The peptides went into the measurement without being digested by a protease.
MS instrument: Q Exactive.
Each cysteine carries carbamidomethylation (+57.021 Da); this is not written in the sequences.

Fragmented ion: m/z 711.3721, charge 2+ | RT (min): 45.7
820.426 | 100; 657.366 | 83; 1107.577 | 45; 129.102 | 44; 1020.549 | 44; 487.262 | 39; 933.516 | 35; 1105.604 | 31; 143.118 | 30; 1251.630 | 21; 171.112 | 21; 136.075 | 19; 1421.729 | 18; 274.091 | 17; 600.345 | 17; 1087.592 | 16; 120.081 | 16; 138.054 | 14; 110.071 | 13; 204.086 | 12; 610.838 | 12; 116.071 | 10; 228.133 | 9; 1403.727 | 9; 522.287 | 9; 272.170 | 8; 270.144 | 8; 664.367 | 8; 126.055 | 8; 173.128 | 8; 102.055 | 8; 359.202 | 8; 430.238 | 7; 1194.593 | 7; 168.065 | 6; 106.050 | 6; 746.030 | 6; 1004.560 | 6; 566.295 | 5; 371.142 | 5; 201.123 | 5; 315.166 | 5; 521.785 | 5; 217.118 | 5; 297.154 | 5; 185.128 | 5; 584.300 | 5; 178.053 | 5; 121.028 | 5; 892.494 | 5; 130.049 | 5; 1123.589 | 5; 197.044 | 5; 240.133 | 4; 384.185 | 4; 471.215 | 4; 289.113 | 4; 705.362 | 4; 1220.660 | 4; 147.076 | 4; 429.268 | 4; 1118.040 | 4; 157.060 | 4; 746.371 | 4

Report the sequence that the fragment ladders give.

Precursor m/z 711.3721 at 2+ works out to 1420.730 Da neutral mass.

Starting from water plus a proton (19.018), the y series reads from the C-terminus:
y1 116.071: +97.053 = P
y2 272.170: +156.099 = R
y3 359.202: +87.032 = S
y4 430.238: +71.036 = A
y5 487.262: +57.024 = G
y6 600.345: +113.083 = L/I
y7 657.366: +57.021 = G
y8 820.426: +163.060 = Y
y9 933.516: +113.090 = L/I
y10 1020.549: +87.033 = S
y11 1107.577: +87.028 = S
y12 1194.593: +87.016 = S
y13 1251.630: +57.037 = G
Delta (MH+ - last y): 170.11 = possibly A + V, or G + L/I

Starting from a proton (1.007), the b series reads from the N-terminus:
b2 171.112: +170.105 = possibly A + V, or G + L/I
b3 228.133: +57.021 = G
b4 315.166: +87.033 = S

From these steps alone: {170.105}GSSSLYGLGASRP. L = Leu or Ile.

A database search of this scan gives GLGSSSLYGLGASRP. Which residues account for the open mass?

170.105 = GL (calculated 170.106)
The peptide's calculated mass is 1420.731 Da.

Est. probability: 99%
Peak labels: 116.071 -> y1, 136.075 -> imm. Y, 143.118 -> a2, 171.112 -> b2, 173.128 -> internal SL-CO, 201.123 -> internal SL, 228.133 -> b3, 272.170 -> y2, 297.154 -> b4-H2O, 315.166 -> b4, 359.202 -> y3, 384.185 -> b5-H2O, 430.238 -> y4, 471.215 -> b6-H2O, 487.262 -> y5, 584.300 -> b7-H2O, 600.345 -> y6, 657.366 -> y7, 820.426 -> y8, 933.516 -> y9, 1020.549 -> y10, 1107.577 -> y11, 1194.593 -> y12, 1251.630 -> y13, 1421.729 -> parent